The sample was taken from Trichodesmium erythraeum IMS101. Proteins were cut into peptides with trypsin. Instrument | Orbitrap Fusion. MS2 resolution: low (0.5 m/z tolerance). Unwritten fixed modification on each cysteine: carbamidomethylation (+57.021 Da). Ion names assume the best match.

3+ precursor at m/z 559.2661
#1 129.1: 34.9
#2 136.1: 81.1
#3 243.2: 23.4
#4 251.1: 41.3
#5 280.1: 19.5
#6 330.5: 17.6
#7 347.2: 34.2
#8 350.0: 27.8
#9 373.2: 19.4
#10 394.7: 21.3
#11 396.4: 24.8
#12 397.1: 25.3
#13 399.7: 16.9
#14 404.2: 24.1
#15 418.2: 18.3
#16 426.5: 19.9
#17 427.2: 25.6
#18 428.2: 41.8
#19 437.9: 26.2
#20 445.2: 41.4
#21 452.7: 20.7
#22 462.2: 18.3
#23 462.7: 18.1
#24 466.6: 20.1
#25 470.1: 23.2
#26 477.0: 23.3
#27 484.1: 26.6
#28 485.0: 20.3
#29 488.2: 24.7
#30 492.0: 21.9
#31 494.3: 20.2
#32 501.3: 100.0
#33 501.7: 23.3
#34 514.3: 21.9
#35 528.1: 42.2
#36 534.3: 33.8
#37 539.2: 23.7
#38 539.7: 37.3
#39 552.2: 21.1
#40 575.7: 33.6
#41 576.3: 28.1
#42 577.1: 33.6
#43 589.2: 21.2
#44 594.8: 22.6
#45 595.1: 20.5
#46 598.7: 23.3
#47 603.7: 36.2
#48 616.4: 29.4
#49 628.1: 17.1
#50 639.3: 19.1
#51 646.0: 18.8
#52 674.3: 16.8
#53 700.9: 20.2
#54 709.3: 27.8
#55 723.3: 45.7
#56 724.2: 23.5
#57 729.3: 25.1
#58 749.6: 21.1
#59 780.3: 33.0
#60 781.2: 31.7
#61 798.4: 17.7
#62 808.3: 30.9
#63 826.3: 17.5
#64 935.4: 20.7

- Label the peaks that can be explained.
  347.2 [y3 +ATR] | 462.2 [y4 +D] | 576.3 [y5 +N] | 723.3 [y6 +F] | 539.7 [y9 2+ +GCH] | 603.7 [y10 2+ +E] | 470.1 [b4] | 700.9 [b12 2+] | 501.3 [b13 3+ +T] | 639.3 [b6-NH3] | 724.2 [y6 iso1]

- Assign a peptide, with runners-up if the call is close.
  KLEVEGCHFNDATR
Assignment confidence: confident, 98%

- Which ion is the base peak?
  The peak at m/z 501.3 comes from b13 3+, that is, the first 13 residues (KLEVEGCHFNDAT), charge 3+.

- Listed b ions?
  b4, b12 and b13.

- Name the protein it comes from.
  DUF4384 domain-containing protein (Tery_1103, Q116V6), residues 72 to 85.

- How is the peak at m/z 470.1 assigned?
  Peak m/z 470.1 -> b4: the first 4 residues (KLEV), charge 1+.